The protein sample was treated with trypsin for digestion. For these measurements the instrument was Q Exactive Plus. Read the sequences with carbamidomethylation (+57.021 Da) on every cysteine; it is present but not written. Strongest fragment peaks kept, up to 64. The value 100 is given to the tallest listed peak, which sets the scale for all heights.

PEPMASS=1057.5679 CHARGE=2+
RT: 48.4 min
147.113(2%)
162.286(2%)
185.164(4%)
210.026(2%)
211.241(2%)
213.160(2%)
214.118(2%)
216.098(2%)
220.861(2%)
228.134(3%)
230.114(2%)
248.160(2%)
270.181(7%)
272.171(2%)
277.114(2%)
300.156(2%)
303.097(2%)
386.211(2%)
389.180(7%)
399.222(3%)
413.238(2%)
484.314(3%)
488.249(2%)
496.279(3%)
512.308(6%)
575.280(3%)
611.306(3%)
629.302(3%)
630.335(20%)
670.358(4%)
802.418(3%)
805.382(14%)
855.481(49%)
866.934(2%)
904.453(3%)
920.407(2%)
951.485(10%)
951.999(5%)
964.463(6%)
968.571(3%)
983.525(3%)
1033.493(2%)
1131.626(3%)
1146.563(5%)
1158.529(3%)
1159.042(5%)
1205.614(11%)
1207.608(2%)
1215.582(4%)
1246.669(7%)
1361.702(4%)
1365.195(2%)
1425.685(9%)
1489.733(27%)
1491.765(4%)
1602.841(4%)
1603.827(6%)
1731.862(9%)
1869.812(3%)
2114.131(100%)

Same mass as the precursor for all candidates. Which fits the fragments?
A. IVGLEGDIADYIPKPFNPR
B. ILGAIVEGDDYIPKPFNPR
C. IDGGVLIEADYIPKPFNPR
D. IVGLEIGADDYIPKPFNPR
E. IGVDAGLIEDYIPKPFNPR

Answer: D (IVGLEIGADDYIPKPFNPR). b and y ions that find a matching peak: 14 for A, 9 for B, 8 for C, 16 for D and 9 for E.

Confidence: 99%
Peak annotations:
185.16 a2
213.16 b2
270.18 b3
272.17 y2
300.16 internal GLE
386.21 y3
399.22 internal VGLE
413.24 internal GLEI
484.31 a5
512.31 b5
630.34 y5
855.48 y7
951.49 y17^2
968.57 y8
1131.63 y9
1146.56 b11
1246.67 y10
1361.70 y11
1489.73 y13
1602.84 y14
1731.86 y15
2114.13 precursor